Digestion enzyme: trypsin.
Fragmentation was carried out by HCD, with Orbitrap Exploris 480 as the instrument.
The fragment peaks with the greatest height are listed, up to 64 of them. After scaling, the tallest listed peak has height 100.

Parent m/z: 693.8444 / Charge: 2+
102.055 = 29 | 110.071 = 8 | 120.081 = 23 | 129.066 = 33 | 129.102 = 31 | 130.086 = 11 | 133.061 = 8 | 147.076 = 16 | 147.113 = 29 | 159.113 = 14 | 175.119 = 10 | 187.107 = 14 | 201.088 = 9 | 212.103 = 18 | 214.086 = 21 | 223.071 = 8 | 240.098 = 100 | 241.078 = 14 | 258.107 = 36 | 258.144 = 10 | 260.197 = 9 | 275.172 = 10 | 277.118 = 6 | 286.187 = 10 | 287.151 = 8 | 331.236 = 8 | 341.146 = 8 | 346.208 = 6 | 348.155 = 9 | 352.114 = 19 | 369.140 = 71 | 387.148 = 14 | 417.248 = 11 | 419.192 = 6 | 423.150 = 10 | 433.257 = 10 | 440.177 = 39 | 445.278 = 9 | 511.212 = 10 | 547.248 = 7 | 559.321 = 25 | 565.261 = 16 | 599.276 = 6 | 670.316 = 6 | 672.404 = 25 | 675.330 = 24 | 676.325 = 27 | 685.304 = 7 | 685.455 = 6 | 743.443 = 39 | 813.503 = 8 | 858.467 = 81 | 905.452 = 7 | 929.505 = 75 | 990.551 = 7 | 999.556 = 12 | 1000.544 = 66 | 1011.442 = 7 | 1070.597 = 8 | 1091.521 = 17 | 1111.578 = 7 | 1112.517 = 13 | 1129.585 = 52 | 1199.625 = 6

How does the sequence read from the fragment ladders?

Precursor: m/z 693.8444; charge: 2+; neutral mass: 1385.674 Da.

Here is the y series, read from the C-terminus and starting from water plus a proton (19.018):
y1 147.113: +128.095 = K
y2 260.197: +113.084 = L/I
y3 331.236: +71.039 = A
y4 445.278: +114.042 = N
y5 559.321: +114.043 = N
y6 672.404: +113.083 = L/I
y7 743.443: +71.039 = A
y8 858.467: +115.024 = D
y9 929.505: +71.038 = A
y10 1000.544: +71.039 = A
y11 1129.585: +129.041 = E
Remaining mass between the last y ion and MH+: 257.10 = tentatively A + W, or C(+57.02) + P, or E + Q, order unknown

b series, N-terminal residue first, counted from a proton (1.007):
b2 258.107: +257.100 = tentatively A + W, or C(+57.02) + P, or E + Q, order unknown
b3 387.148: +129.041 = E

Result: <257.100>EAADALNNALK, incomplete where a mass is shown. L stands for leucine or isoleucine, which have the same mass.

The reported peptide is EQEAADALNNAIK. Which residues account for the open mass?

The gap of 257.100 is EQ, calculated 257.101.
Calculated mass 1385.679 Da; observed 1385.674 Da.

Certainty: very high
Interpreted peaks:
y1: 147.113
y2: 260.197
y3: 331.236
y4: 445.278
y5: 559.321
y6: 672.404
y7: 743.443
y8: 858.467
y9: 929.505
y10: 1000.544
y11: 1129.585
b2: 258.107
b3: 387.148
y1-H2O: 129.102
y1-NH3: 130.086
y11-H2O: 1111.578
b2-H2O: 240.098
b3-H2O: 369.140
b4-H2O: 440.177
b5-H2O: 511.212
a1: 102.055
internal-EA: 201.088